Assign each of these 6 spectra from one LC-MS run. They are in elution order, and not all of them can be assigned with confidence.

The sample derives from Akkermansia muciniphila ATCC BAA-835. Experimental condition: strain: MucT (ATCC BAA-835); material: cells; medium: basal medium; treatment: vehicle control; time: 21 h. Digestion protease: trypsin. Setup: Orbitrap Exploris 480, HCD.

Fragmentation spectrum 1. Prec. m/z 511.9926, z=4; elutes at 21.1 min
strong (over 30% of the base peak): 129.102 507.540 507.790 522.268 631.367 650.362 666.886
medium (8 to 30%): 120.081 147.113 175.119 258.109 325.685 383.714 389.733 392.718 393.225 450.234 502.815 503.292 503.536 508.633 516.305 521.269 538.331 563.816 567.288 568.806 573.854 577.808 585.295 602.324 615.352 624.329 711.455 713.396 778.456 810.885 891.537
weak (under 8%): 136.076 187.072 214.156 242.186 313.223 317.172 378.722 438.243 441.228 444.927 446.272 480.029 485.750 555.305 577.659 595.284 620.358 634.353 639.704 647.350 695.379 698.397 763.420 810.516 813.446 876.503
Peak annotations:
136.08 immonium Y
147.11 y_1+
383.71 y_6++
438.24 y_3+
441.23 y_7++
567.29 y_4+
695.38 y_5+
Proposed peptide: YLSQPEESTEDAKEYQK (80%); alternatively something unlisted (20%)

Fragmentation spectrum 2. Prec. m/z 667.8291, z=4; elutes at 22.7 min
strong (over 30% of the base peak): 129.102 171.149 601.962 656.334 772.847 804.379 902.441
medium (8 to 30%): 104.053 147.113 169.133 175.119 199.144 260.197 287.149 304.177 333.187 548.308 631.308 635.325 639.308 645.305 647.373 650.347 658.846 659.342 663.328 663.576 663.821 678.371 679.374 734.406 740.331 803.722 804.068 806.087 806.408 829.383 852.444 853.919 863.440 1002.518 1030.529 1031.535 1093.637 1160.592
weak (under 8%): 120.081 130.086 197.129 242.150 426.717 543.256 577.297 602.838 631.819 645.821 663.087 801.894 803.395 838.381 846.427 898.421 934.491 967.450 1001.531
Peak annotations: no assignments
Proposed peptide: no reliable match

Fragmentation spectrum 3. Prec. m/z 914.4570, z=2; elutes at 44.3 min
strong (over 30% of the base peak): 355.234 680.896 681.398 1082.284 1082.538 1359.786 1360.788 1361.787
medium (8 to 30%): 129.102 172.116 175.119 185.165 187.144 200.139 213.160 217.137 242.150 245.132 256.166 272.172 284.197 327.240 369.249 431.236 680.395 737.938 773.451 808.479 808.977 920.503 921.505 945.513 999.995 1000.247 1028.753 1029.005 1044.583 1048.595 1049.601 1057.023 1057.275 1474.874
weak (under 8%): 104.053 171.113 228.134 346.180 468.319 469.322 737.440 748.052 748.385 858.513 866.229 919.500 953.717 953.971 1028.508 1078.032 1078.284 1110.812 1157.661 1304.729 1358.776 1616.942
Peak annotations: no assignments
Proposed peptide: no reliable match
Some peaks fit a peptide that may have been co-isolated: IVAALPTIKFLLDQGAR (2+), giving y_1+ 175.12, b_2+ 213.16, b_3+ 284.20, b_4+ 355.23, y_4+ 431.24, b_5+ 468.32, y_8+ 919.50, y_12+ 1358.78

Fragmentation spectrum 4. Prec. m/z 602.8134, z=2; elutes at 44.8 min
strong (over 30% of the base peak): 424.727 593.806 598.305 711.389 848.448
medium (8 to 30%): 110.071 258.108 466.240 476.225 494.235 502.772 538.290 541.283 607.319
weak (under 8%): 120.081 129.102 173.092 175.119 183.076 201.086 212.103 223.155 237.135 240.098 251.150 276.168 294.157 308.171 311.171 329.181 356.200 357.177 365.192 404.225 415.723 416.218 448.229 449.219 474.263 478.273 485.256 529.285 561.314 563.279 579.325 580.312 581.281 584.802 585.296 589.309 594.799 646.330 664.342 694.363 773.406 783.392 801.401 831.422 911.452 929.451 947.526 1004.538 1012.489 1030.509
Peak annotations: no assignments
Proposed peptide: unassigned

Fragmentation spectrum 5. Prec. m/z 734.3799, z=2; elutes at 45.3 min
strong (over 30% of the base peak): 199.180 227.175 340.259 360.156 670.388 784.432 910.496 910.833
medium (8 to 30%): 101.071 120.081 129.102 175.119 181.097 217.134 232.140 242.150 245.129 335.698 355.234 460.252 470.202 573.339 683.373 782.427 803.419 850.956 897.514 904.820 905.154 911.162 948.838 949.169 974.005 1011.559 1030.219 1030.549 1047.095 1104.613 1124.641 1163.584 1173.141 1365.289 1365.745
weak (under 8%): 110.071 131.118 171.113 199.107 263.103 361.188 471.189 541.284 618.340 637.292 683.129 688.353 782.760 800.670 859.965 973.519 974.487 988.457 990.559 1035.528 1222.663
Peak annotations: no assignments
Proposed peptide: none found
Some peaks fit a peptide that may have been co-isolated: LILIQPFDPSTVHDIGRAINESKLNLNPLVEGR (5+), giving y_1+ 175.12, b_2+ 227.18, y_2+ 232.14, b_3+ 340.26, y_4+ 460.25, y_5+ 573.34, y_6+ 670.39, y_7+ 784.43, y_8+ 897.51, y_9+ 1011.56, b_10+ 1124.64

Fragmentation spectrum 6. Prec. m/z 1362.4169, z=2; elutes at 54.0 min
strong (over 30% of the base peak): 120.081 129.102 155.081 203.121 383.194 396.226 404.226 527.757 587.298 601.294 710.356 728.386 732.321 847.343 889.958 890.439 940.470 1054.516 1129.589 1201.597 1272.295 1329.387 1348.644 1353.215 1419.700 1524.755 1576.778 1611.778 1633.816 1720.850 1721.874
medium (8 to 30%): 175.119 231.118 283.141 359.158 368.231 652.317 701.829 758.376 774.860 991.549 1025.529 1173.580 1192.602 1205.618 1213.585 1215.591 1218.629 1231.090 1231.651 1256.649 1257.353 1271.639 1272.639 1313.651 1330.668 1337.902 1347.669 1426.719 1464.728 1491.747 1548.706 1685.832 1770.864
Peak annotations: no assignments
Proposed peptide: unknown